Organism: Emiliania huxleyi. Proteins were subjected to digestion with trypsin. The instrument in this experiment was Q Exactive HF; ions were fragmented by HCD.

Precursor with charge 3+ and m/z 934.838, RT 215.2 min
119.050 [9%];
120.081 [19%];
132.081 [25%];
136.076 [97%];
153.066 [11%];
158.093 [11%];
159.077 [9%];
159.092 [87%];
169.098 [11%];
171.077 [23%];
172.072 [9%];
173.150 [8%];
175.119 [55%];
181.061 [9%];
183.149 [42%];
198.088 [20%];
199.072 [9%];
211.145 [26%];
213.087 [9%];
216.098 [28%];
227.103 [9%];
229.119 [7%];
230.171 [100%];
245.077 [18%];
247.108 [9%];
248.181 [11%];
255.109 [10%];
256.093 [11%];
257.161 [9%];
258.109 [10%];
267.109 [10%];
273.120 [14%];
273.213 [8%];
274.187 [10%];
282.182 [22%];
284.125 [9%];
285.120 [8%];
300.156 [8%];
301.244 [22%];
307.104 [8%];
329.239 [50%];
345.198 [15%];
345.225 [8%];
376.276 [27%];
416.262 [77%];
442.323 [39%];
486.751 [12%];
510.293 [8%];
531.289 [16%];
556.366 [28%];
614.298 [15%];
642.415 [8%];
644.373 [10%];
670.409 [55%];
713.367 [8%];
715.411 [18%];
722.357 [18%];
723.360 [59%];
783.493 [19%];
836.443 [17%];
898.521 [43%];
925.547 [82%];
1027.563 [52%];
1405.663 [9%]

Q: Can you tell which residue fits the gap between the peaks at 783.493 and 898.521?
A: Observed 115.028, residue mass 115.027, matched to aspartate (D).

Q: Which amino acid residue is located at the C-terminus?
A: That is arginine (R).

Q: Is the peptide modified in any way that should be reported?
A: Yes. On the peptide: a TMT 6/10/11-plex tag on the N-terminus.

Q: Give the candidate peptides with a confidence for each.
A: [+229.1629]-VINNLDEYGNTSAGSIPLALDAAVR (confident)

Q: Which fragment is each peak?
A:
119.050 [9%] n/a;
120.081 [19%] n/a;
132.081 [25%] n/a;
136.076 [97%] Y immonium;
153.066 [11%] n/a;
158.093 [11%] y1-NH3;
159.077 [9%] int SA;
159.092 [87%] n/a;
169.098 [11%] n/a;
171.077 [23%] n/a;
172.072 [9%] int GN;
173.150 [8%] n/a;
175.119 [55%] y1;
181.061 [9%] n/a;
183.149 [42%] int IP-CO;
198.088 [20%] int NT-H2O;
199.072 [9%] n/a;
211.145 [26%] int IP;
213.087 [9%] n/a;
216.098 [28%] int NT;
227.103 [9%] n/a;
229.119 [7%] int LD;
230.171 [100%] whole tag;
245.077 [18%] int DE;
247.108 [9%] n/a;
248.181 [11%] n/a;
255.109 [10%] int GNT-H2O;
256.093 [11%] n/a;
257.161 [9%] y2-NH3;
258.109 [10%] int DAA;
267.109 [10%] n/a;
273.120 [14%] int GNT;
273.213 [8%] n/a;
274.187 [10%] y2;
282.182 [22%] int PLA;
284.125 [9%] n/a;
285.120 [8%] n/a;
300.156 [8%] int ALD;
301.244 [22%] a1;
307.104 [8%] n/a;
329.239 [50%] b1;
345.198 [15%] n/a;
345.225 [8%] y3;
376.276 [27%] n/a;
416.262 [77%] y4;
442.323 [39%] b2;
486.751 [12%] n/a;
510.293 [8%] int PLALD;
531.289 [16%] y5;
556.366 [28%] b3;
614.298 [15%] n/a;
642.415 [8%] a4;
644.373 [10%] y6;
670.409 [55%] b4;
713.367 [8%] n/a;
715.411 [18%] y7;
722.357 [18%] n/a;
723.360 [59%] n/a;
783.493 [19%] b5;
836.443 [17%] n/a;
898.521 [43%] b6;
925.547 [82%] y9;
1027.563 [52%] b7;
1405.663 [9%] n/a

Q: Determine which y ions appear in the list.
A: y1, y2, y3, y4, y5, y6, y7 and y9.

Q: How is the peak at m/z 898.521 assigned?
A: You are looking at b6 at m/z 898.521, which corresponds to the first 6 residues (VINNLD), charge 1+.

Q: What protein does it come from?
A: beta-ketoacyl-[acyl-carrier-protein] synthase III (EHUX00137_LOCUS45113, A0A6V2YE15), residues 320 to 344; it is shared, with other genes numbering 1.

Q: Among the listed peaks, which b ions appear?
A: b1, b2, b3, b4, b5, b6 and b7.